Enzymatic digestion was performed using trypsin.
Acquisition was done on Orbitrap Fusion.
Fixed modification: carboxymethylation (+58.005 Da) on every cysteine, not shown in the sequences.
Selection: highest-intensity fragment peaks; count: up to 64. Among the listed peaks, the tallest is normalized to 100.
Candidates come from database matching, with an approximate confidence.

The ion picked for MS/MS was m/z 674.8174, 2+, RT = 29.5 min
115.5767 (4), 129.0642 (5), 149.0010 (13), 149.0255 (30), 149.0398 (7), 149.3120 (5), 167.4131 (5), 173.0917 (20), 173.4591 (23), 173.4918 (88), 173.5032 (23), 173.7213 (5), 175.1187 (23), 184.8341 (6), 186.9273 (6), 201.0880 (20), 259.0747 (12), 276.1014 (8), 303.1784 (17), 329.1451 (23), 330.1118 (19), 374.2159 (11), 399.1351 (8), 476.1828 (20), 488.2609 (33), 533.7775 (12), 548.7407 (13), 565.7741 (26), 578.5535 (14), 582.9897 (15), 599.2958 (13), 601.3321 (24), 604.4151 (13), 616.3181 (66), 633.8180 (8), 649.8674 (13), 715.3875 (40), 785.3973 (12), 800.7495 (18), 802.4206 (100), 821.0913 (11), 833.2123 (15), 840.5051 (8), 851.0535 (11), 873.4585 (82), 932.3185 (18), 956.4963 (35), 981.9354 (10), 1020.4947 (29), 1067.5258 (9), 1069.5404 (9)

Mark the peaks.
173.0917 is a2, 175.1187 is y1, 201.0880 is b2, 276.1014 is int(QM[Oxidation]), 303.1784 is y2, 329.1451 is b3, 374.2159 is y3, 476.1828 is b4, 488.2609 is y4, 565.7741 is y10-H2O(2+), 599.2958 is y5-NH3, 616.3181 is y5, 715.3875 is y6, 785.3973 is y7-NH3, 802.4206 is y7, 873.4585 is y8, 956.4963 is y9-CH4SO, 1020.4947 is y9

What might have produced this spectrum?
AEQM[Oxidation]ASVQNAQR
Probability correct: 99%
Also possible: none

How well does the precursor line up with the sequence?
The calculated m/z equals 674.8173; accordingly, the error equals +0.1 ppm.

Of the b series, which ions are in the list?
b2, b3 and b4.